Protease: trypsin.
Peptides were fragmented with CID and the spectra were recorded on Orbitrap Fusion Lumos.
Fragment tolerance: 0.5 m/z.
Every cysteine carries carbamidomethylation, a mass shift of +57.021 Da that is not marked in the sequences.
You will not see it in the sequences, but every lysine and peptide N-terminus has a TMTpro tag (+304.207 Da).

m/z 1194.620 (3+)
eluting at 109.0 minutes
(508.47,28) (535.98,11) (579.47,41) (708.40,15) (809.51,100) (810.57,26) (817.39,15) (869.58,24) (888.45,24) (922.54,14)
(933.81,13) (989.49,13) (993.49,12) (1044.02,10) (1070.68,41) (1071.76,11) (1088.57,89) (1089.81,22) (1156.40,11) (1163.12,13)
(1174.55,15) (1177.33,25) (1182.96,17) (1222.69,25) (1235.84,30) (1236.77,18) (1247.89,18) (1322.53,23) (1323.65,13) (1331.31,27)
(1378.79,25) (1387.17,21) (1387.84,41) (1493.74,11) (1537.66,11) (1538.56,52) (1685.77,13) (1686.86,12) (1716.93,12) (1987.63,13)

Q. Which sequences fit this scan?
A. ALQSLATVFSSSGYQGETDLNDAITEAGK - 99%

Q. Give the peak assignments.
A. 508.47: y2, 579.47: y3, 708.40: y4, 809.51: y5, 810.57: y5 13C, 817.39: b5, 869.58: y14++, 888.45: b6, 922.54: y6, 933.81: y15++, 989.49: b7, 993.49: y7, 1070.68: b8-H2O, 1071.76: b8-H2O 13C, 1088.57: b8, 1174.55: y20++, 1222.69: y9, 1235.84: b9, 1236.77: b9 13C, 1247.89: y21++, 1387.17: b24++, 1537.66: b27++, 1716.93: b14